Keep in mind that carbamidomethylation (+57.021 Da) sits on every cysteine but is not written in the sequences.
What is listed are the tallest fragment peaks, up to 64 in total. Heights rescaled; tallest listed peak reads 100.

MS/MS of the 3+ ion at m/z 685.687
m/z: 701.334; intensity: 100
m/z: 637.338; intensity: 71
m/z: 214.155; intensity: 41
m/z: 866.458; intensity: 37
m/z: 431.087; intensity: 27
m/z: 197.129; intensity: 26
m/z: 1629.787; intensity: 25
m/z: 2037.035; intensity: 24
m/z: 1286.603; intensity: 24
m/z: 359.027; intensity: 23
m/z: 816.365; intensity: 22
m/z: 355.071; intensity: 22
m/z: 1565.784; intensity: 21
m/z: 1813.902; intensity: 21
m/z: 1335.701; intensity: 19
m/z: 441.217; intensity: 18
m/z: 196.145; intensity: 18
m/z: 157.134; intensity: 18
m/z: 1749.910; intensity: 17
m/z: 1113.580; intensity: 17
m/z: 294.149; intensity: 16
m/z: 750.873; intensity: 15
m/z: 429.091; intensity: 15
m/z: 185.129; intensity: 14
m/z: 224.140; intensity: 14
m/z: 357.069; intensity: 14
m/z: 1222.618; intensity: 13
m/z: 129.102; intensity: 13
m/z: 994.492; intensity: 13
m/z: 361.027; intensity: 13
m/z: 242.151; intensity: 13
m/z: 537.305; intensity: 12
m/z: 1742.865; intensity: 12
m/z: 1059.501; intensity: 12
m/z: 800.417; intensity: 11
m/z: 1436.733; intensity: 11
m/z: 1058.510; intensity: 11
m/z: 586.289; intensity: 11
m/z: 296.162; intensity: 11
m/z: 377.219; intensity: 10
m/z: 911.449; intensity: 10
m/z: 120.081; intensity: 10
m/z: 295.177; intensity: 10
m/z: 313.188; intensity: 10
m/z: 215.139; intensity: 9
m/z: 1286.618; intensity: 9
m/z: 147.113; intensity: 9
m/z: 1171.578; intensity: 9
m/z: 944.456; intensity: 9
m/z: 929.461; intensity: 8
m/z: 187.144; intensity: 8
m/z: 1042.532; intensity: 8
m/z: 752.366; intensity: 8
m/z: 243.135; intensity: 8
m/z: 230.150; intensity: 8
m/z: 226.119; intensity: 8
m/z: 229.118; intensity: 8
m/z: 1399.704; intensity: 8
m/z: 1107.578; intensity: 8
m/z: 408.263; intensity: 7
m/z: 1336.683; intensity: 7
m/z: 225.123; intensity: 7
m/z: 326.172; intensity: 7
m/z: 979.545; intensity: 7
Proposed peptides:
1. QLALETIDLNKDPYFM[Oxidation]K, probability 99%
Mods: oxidation on M16; Formula: C93H147N21O29S; Calculated monoisotopic mass: 2054.0394 Da; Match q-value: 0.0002; Precursor neutral mass: 2054.039 Da; Residues whose order the peaks leave open: Q1-L2, P13-Y14
Peak annotations: 120.08 is Imm-F, 129.10 is y1-H2O, 147.11 is y1, 157.13 is internal LA-CO, 185.13 is internal LA, 187.14 is internal TI-CO, 197.13 is internal TI-H2O, 214.16 is a2, 215.14 is internal TI, 224.14 is b2-H2O, 225.12 is b2-NH3, 229.12 is internal ID, 230.15 is y2-CH4SO, 242.15 is b2, 243.14 is internal LE, 294.15 is y2, 295.18 is b3-H2O, 296.16 is b3-NH3, 313.19 is b3, 377.22 is y3-CH4SO, 408.26 is b4-H2O, 441.22 is y3, 537.31 is b5-H2O, 586.29 is y9^2+, 637.34 is y5-CH4SO, 701.33 is y5, 750.87 is y12^2+, 752.37 is y6-CH4SO, 816.37 is y6, 866.46 is b8-H2O, 944.46 is y7, 979.55 is b9-H2O, 1058.51 is y8, 1107.58 is y9-CH4SO, 1171.58 is y9, 1222.62 is y10-CH4SO, 1286.60 is y10, 1335.70 is y11-CH4SO, 1399.70 is y11, 1565.78 is y13-CH4SO, 1629.79 is y13, 1742.87 is y14, 1749.91 is y15-CH4SO, 1813.90 is y15

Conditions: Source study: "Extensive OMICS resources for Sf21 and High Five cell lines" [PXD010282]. The study's record names Spodoptera frugiperda and Trichoplusia ni. The sample: strain: High Five; material: cells; extract: tryptic peptides, high pH reversed-phase prefractionated; method: MaxQuant Andromeda peak list, HCD FTMS. Proteins were proteolysed with trypsin. Fragments with a clear isotope pattern were recalculated as singly charged ions.